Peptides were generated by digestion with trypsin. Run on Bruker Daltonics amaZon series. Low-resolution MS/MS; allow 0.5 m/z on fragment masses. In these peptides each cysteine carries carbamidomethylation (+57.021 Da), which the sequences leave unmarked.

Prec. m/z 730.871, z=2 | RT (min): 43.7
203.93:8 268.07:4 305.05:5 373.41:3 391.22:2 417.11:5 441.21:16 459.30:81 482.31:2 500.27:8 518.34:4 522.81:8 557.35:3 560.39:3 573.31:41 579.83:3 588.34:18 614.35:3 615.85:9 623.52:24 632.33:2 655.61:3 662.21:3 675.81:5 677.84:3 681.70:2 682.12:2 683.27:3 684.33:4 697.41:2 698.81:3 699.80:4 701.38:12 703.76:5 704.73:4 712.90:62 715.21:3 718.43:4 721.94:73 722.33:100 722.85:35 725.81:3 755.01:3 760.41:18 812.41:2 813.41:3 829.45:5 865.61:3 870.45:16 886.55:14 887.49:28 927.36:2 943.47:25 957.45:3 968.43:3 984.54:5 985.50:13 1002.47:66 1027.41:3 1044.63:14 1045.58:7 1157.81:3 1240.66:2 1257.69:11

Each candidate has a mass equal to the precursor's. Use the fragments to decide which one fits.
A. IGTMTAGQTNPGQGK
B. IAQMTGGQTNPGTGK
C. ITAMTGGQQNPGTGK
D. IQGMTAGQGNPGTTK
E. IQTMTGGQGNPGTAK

C
Matched ions (b and y): 8 for A, 6 for B, 18 for C, 0 for D and 3 for E.

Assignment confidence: confident
Assignments:
417.11 b4
441.21 y5-H2O
459.30 y5
500.27 b5-H2O
518.34 b5
522.81 y11++
557.35 b6-H2O
573.31 y6
588.34 y12++
614.35 b7-H2O
632.33 b7
684.33 y7-NH3
701.38 y7
722.33 precursor-H2O++
760.41 b8
812.41 y8-NH3
829.45 y8
870.45 b9-H2O
886.55 y9
943.47 y10
984.54 b10-H2O
985.50 b10-NH3
1002.47 b10
1044.63 y11
1045.58 y11 M+1
1240.66 b13-NH3
1257.69 b13